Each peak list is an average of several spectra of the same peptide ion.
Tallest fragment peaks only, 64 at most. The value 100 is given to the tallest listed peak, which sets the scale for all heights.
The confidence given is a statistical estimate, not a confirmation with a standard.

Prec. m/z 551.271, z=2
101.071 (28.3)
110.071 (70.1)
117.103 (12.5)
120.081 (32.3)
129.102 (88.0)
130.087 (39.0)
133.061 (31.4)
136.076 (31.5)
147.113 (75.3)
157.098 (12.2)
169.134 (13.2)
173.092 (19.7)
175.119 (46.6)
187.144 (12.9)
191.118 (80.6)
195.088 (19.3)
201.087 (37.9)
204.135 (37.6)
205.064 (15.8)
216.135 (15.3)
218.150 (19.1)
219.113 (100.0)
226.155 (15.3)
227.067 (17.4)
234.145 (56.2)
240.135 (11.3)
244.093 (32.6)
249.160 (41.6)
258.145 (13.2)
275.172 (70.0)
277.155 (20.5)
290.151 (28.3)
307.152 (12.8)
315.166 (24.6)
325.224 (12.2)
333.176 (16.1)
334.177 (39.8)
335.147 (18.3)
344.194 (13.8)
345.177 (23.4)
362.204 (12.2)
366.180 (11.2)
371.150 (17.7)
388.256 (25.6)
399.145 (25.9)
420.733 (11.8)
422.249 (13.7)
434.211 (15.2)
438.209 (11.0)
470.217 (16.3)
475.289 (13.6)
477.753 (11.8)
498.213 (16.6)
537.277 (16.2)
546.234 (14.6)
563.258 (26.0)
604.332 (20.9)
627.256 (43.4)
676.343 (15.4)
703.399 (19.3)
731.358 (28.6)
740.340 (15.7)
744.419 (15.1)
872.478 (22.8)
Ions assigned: 147.11: y1 +K, 234.15: y2 +S, 362.20: y3 +Q, 475.29: y4 +I, 604.33: y5 +E, 703.40: y6 +V, 420.73: y7²⁺ +H, 477.75: y9²⁺ +GG, 205.06: b2 +M[Oxidation]G, 399.15: b4 +GH, 498.21: b5 +V, 627.26: b6 +E, 740.34: b7 +I, 129.10: y1-H2O, 130.09: y1-NH3, 216.14: y2-H2O, 344.19: y3-H2O, 345.18: y3-NH3, 335.15: b4-CH4SO, 434.21: b5-CH4SO, 563.26: b6-CH4SO, 676.34: b7-CH4SO, 371.15: a4, 470.22: a5, 366.18: int(HVE), 101.07: imm(Q), 110.07: imm(H)
Proposed peptides: {"M[Oxidation]GGHVEIQSK": "99%"}
PTMs: oxidation on M1 | Bonds covered: 9 of 9 | Source protein: Chemotaxis protein CheA (cheA, P07363) | Residues: 485-494 | Residues the ladder does not order: none

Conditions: Taxon: Escherichia coli. Fragmentation = HCD.